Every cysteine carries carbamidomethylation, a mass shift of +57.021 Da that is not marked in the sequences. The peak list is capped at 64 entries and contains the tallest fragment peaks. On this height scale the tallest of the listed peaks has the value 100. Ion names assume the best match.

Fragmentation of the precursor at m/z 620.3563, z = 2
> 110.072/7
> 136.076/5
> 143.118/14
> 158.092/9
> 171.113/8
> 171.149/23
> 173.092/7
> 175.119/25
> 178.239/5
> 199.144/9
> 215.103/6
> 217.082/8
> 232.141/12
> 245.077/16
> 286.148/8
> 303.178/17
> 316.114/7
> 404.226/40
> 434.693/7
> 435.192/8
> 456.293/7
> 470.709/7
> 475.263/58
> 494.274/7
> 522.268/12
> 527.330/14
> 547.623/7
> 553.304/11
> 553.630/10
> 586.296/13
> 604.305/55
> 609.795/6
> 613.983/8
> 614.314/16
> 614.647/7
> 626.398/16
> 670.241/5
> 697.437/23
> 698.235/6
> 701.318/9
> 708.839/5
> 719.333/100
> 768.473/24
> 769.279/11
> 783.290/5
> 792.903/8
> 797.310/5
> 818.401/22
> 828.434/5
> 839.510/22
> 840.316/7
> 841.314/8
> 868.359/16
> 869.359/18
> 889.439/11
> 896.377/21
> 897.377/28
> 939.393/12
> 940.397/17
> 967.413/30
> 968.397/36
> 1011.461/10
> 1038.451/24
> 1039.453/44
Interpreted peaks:
| m/z | ion |
|---|---|
| 175.12 | y1 +R |
| 456.29 | y4 +PLA |
| 527.33 | y5 +A |
| 626.40 | y6 +V |
| 697.44 | y7 +A |
| 768.47 | y8 +A |
| 839.51 | y9 +A |
| 614.31 | b7 |
| 158.09 | y1-NH3 |
Sequence: TGLEAAAVAPLAR [99%]
PTMs: none
Formula: C54H94N16O17
Monoisotopic mass: 1238.6983 Da
Precursor error: -0.2 ppm
Matched intensity: 15%
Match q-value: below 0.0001

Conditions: The sample under study is from Moorella thermoacetica ATCC 39073. Recorded for this sample: strain: ATCC 39073. Proteolytic enzyme: trypsin. Mass spectrometer Orbitrap Fusion Lumos, fragmentation HCD.